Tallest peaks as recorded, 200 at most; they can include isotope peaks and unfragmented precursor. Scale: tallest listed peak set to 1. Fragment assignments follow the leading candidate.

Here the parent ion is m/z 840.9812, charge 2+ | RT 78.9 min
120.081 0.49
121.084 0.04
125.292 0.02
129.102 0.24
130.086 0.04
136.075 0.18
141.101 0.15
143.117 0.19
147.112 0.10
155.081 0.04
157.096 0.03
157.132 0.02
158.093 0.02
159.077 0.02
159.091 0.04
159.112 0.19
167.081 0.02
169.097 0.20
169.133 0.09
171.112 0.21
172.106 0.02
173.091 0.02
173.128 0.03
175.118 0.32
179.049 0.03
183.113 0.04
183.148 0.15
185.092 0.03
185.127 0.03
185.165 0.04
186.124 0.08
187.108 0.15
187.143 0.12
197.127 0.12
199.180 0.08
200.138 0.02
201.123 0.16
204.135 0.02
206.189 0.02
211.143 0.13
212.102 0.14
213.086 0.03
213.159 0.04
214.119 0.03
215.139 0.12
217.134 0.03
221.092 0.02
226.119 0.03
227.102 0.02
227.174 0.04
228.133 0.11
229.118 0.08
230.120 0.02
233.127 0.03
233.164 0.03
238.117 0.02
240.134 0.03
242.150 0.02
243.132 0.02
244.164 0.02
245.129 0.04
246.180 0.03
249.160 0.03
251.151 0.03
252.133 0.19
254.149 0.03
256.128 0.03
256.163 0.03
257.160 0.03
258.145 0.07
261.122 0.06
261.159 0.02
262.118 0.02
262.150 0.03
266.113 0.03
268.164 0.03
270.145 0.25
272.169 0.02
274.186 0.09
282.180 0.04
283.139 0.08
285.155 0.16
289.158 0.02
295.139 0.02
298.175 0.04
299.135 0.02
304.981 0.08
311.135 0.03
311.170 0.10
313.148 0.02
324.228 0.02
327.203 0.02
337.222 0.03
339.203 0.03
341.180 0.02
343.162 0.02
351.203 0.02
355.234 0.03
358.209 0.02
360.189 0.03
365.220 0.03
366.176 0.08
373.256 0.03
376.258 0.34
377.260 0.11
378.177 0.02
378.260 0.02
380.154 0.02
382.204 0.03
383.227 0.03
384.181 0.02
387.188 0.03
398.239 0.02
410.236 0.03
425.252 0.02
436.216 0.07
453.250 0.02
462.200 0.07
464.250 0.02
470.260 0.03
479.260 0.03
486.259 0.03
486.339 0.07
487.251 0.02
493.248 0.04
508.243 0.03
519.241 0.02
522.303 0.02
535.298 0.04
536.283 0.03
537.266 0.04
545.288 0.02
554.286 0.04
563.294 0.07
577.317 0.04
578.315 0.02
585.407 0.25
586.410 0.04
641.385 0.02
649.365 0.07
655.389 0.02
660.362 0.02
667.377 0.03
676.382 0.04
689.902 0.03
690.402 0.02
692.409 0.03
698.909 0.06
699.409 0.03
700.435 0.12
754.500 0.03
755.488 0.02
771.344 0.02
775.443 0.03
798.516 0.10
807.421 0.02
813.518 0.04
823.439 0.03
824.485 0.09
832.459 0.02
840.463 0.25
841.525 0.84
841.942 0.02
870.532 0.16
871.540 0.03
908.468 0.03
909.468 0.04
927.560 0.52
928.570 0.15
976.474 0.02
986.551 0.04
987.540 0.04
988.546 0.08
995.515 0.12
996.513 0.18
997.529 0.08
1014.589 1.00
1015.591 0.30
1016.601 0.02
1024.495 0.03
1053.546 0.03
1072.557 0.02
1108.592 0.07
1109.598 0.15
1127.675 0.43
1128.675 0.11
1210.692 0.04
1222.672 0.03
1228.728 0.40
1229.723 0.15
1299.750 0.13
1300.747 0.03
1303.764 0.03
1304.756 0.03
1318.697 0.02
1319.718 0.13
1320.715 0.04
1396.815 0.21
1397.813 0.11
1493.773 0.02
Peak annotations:
175.118 y1 +R
274.186 y2 +V
373.256 y3 +V
486.339 y4 +L
585.407 y5 +V
700.435 y6 +D
813.518 y7 +I
870.532 y8 +G
927.560 y9 +G
1014.589 y10 +S
1127.675 y11 +L
1228.728 y12 +T
1299.750 y13 +A
1396.815 y14 +P
698.909 y14++
171.112 b2 +GL
285.155 b3 +N
382.204 b4 +P
453.250 b5 +A
554.286 b6 +T
667.377 b7 +L
158.093 y1-NH3
641.385 y13-H2O++
689.902 y14-H2O++
436.216 b5-NH3
536.283 b6-H2O
537.266 b6-NH3
649.365 b7-H2O
143.117 a2
257.160 a3
425.252 a5
141.101 internal PA-CO
155.081 internal AT-H2O
169.097 internal PA
173.091 internal AT
173.128 internal LS-CO
183.113 internal LS-H2O
185.165 internal VL-CO
187.143 internal TL-CO
197.127 internal TL-H2O
200.138 internal LN-CO
201.123 internal LS
212.102 internal NP
213.159 internal VL
215.139 internal TL
228.133 internal LN
229.118 internal ID
240.134 internal LSG-H2O
252.133 internal PAT-H2O
258.145 internal LSG
270.145 internal PAT
283.139 internal NPA
343.162 internal GGID
383.227 internal PATL
470.260 internal PATLS
230.120 internal ID isotope
586.410 y5 isotope
690.402 y14-H2O++ isotope
699.409 y14++ isotope
871.540 y8 isotope
928.570 y9 isotope
1015.591 y10 isotope
1016.601 y10 2nd isotope
1128.675 y11 isotope
1229.723 y12 isotope
1300.747 y13 isotope
1397.813 y14 isotope
Proposed sequence: GLNPATLSGGIDVLVVR
Estimated confidence: firm, 99%
Next best: none in contention
Monoisotopic mass: 1679.9570 Da | Precursor error: -5.5 ppm | Intensity explained: 51% | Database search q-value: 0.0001 | Protein: Phosphatidate phosphatase LPIN3 (Lpin3, Q99PI4) | Residues: 21-37 | Species: Mus musculus | Measured neutral mass: 1679.948 Da

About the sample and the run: Sample from Mus musculus. Conditions of this sample: material: male germ cells; fraction: fraction 5. The proteins were cleaved with trypsin. Fragmentation by HCD; spectra measured on Q Exactive HF.